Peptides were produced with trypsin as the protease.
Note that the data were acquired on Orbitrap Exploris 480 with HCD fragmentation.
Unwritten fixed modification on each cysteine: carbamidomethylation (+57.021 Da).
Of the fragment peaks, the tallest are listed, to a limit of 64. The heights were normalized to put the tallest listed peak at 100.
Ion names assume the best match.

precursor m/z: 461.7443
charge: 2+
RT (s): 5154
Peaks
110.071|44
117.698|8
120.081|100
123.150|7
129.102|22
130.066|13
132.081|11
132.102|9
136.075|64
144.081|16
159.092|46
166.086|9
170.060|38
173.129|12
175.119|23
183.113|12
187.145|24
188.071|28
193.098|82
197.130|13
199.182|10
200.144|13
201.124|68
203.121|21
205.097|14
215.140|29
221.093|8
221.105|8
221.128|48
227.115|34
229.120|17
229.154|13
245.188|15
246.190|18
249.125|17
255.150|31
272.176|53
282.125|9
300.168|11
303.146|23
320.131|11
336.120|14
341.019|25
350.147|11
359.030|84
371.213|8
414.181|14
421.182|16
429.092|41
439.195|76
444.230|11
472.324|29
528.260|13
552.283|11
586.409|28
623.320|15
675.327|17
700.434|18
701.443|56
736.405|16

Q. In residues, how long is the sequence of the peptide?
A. The peptide has 8 residues.

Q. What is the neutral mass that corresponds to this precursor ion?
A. 921.474 Da, which is the difference m/z − 1.00728 multiplied by 2.

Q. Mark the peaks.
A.
| m/z | ion |
|---|---|
| 227.115 | y_2 +HA |
| 439.195 | y_4 +PD |
| 552.283 | y_5 +I |
| 623.320 | y_6 +A |
| 736.405 | y_7 +L |
| 300.168 | b_2 +WL |
| 371.213 | b_3 +A |
| 421.182 | y_4-H2O |
| 272.176 | a_2 |
| 350.147 | int PDH |
| 110.071 | imm. H |
| 159.092 | imm. W |

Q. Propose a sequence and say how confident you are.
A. WLAIPDHA (prob. 0.98)

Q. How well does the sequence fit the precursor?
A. By calculation the m/z is 461.7427, which means an error of +3.5 ppm.

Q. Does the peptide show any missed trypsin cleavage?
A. No.

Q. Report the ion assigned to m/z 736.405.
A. That's y_7 at m/z 736.405, in other words the last 7 residues (LAIPDHA), charge 1+.

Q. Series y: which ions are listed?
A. y2, y4, y5, y6 and y7.